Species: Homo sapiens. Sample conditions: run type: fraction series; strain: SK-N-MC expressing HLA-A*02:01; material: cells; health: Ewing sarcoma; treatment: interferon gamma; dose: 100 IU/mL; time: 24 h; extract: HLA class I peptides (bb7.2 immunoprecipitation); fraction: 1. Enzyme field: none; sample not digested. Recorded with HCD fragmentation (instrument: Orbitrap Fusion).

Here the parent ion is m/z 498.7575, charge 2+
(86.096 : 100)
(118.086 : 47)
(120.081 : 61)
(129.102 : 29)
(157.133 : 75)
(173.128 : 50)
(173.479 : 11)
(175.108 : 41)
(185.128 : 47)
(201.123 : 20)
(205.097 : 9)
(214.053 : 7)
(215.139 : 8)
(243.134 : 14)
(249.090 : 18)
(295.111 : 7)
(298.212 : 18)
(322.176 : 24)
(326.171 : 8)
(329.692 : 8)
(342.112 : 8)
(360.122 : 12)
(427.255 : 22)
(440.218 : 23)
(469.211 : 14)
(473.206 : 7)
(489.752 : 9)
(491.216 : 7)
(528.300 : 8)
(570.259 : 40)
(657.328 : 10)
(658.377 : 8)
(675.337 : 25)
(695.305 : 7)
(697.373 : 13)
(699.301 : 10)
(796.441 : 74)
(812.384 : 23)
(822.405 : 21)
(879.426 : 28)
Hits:
#1 ALLETM[+15.9949]FGV (very strong)
Elemental formula: C45H73N9O14S
Bond coverage: 7 of 8
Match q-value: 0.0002
Taxon: Homo sapiens
Observed mass: 995.500 Da
Peak annotations: 86.096 [imm(L/I)]; 157.133 [a2]; 120.081 [imm(F)]; 185.128 [b2]; 118.086 [y1]; 175.108 [y2]; 570.259 [y5]; 879.426 [b8]; 675.337 [b6]; 322.176 [y3]; 812.384 [y7]; 427.255 [b4]; 822.405 [b7]; 298.212 [b3]; 249.090 [int. TM[+15.9949]]; 243.134 [int. LE]; 469.211 [y4]; 657.328 [b6-H2O]; 699.301 [y6]; 205.097 [int. FG]; 489.752 [parent-H2O^2]; 528.300 [b5]; 215.139 [int. LE-CO]; 295.111 [int. M[+15.9949]F]; 491.216 [int. LETM[+15.9949]]